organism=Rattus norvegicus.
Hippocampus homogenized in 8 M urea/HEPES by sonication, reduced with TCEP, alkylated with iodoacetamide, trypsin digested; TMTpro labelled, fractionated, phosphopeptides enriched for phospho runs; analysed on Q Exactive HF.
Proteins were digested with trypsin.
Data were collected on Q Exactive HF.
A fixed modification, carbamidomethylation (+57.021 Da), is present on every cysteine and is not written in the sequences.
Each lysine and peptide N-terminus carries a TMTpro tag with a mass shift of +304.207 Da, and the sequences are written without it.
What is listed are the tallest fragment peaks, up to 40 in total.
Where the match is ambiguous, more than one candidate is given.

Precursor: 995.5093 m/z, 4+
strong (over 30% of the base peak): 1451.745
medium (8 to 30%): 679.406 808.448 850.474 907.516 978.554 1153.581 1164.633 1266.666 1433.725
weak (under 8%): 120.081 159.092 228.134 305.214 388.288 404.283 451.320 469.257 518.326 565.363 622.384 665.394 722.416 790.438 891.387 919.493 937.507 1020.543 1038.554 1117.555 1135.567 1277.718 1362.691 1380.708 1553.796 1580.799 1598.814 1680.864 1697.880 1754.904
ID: VNFGQSTDLNAFVGAVSMTAADSNLWAVEGGNK - near certain
Modifications: only the fixed ones
Calculated mass: 3978.0079 Da
Precursor error: +0.1 ppm
Matched intensity: 97%
Protein: Prenylcysteine oxidase 1 (Pcyox1, Q99ML5)
Residues: 223-255
Observed mass: 3978.008 Da
Order not fixed by the main ion series: A15-N24
Peak labels: 120.081 = immonium F, 159.092 = immonium W, 228.134 = internal LN, 305.214 = tag ion, 404.283 = b1, 451.320 = y1, 518.326 = b2, 565.363 = y2, 622.384 = y3, 665.394 = b3, 679.406 = y4, 722.416 = b4, 790.438 = y5-H2O, 808.448 = y5, 850.474 = b5, 907.516 = y6, 919.493 = b6-H2O, 937.507 = b6, 978.554 = y7, 1020.543 = b7-H2O, 1038.554 = b7, 1135.567 = b8-H2O, 1153.581 = b8, 1164.633 = y8, 1266.666 = b9, 1277.718 = y9, 1362.691 = b10-H2O, 1380.708 = b10, 1433.725 = b11-H2O, 1451.745 = b11, 1580.799 = b12-H2O, 1598.814 = b12, 1680.864 = b13-NH3, 1697.880 = b13, 1754.904 = b14